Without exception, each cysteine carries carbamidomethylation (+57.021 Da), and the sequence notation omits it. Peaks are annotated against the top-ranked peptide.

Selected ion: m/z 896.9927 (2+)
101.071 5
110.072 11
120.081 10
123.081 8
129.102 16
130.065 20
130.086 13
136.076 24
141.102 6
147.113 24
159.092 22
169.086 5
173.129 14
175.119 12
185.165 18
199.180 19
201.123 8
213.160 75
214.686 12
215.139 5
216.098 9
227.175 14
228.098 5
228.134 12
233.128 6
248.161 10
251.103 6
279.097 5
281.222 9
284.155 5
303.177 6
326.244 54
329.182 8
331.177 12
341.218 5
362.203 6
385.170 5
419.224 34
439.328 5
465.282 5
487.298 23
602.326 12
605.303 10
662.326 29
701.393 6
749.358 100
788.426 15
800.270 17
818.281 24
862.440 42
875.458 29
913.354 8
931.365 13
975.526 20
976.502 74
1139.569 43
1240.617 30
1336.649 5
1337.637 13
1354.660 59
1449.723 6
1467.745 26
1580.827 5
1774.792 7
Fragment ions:
ion	m/z
y1 +R	175.119
y2 +Q	303.177
y4 +AL	487.298
y5 +D	602.326
y6 +V	701.393
y7 +S	788.426
y8 +S	875.458
y9 +T	976.502
y10 +Y	1139.569
y11 +T	1240.617
y12 +N	1354.660
y13 +I	1467.745
y14 +I	1580.827
b2 +VL	213.160
b3 +I	326.244
b4 +I	439.328
y12-H2O	1336.649
y12-NH3	1337.637
y13-H2O	1449.723
a2	185.165
int(LI-CO)	199.180
int(NT)	216.098
int(LI)	227.175
int(IN)	228.134
int(INT)	329.182
int(IIN)	341.218
imm Q	101.071
imm Y	136.076
Proposed sequence: VLIINTYTSSVDALQR
Estimated confidence: firm
PTMs: none | Elemental formula: C79H133N21O26 | Calculated monoisotopic mass: 1791.9731 Da | Source protein: ubiquitinyl hydrolase 1 (LOC107807365, A0A1S4BED0) | Position in protein: 289-304

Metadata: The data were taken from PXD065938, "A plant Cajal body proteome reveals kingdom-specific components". The sample originates from Nicotiana benthamiana. Sample conditions: material: leaf; extract: streptavidin-enriched biotinylated proteins; treatment: biotin labelling; method: Q Exactive HF, top7; pooled peak list. Proteolysis was carried out with trypsin. Note that fragments of known charge are reported as if singly charged.